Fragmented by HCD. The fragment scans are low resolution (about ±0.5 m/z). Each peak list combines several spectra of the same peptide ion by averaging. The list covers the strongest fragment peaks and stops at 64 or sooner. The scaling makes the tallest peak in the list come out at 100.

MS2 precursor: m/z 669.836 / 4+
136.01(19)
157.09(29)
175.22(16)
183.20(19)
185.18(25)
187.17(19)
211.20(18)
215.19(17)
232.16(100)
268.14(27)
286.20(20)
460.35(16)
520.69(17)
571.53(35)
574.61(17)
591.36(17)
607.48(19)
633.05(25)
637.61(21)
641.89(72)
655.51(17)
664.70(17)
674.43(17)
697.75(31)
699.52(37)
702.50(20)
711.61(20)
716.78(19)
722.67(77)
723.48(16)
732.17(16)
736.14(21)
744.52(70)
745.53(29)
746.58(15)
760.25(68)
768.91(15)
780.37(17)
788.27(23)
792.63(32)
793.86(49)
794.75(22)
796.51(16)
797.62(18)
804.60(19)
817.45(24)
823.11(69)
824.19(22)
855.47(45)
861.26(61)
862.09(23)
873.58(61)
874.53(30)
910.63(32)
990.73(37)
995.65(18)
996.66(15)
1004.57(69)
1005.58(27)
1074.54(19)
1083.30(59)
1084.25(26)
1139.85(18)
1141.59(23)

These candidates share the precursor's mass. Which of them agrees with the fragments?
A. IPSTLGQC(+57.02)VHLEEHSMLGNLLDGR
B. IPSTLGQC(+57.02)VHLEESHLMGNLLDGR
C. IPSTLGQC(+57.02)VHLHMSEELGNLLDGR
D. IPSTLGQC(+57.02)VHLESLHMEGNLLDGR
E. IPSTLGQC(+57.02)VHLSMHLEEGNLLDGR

Answer: D

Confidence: secure, 99%
Peak assignments: 175.22 is y1, 183.20 is a2, 211.20 is b2, 215.19 is y2-NH3, 232.16 is y2, 460.35 is y4, 571.53 is y10++, 574.61 is y15+++, 722.67 is y19+++, 736.14 is y13++, 744.52 is y7, 745.53 is y7 isotope, 760.25 is y20+++, 792.63 is y14++, 793.86 is y21+++, 823.11 is y22+++, 855.47 is y23+++, 861.26 is y15++, 873.58 is y8, 874.53 is y8 isotope, 910.63 is y16++, 990.73 is y17++, 995.65 is b18++, 1004.57 is y9, 1005.58 is y9 isotope, 1083.30 is y19++, 1139.85 is y20++, 1141.59 is y10